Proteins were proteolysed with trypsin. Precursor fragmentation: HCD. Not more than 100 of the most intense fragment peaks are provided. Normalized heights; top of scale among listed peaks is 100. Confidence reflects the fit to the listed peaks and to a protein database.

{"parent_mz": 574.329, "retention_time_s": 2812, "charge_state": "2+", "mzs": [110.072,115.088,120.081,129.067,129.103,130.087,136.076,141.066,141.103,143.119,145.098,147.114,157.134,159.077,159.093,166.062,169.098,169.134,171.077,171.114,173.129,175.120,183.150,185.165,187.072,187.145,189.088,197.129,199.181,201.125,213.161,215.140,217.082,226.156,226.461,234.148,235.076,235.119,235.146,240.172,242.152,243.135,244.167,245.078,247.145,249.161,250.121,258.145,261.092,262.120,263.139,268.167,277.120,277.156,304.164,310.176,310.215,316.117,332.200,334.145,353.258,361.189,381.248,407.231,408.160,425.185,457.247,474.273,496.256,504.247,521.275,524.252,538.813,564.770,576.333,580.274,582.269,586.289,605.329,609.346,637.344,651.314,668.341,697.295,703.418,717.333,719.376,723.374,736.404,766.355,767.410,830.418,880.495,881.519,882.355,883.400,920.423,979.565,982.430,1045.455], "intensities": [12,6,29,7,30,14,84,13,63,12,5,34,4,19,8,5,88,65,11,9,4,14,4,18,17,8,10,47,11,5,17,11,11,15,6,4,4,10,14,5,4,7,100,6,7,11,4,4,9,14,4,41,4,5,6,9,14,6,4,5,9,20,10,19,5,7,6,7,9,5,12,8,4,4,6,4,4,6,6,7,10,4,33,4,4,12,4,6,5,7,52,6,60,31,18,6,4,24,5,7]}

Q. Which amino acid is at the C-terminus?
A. That is lysine (K).

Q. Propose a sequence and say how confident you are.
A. APVIVFNYPK
Posterior probability: 0.99
Other possibilities: n/a

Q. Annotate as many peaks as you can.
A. y1 147.114 | y2 244.167 | y3 407.231 | y4 521.275 | y5 668.341 | y6 767.410 | y7 880.495 | y8 979.565 | y9++ 538.813 | b2 169.098 | b3 268.167 | b4 381.248 | y1-H2O 129.103 | y1-NH3 130.087 | y2-H2O 226.156 | y4-NH3 504.247 | y5-NH3 651.314 | a2 141.103 | a3 240.172 | a4 353.258 | internal-PV-CO 169.134 | internal-VI-CO 185.165 | internal-PV 197.129 | internal-VI 213.161 | internal-VF 247.145 | internal-FN 262.120 | internal-PVI 310.215 | internal-VFN 361.189 | internal-FNY 425.185 | internal-IVFN 474.273 | internal-VFNY 524.252 | immonium F 120.081 | immonium Y 136.076

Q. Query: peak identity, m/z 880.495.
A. Ion y7 is the peak at m/z 880.495: the last 7 residues (IVFNYPK), charge 1+.

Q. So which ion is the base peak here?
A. The m/z 244.167 peak is y2, meaning the last 2 residues (PK), charge 1+.

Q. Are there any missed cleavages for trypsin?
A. Count: 0.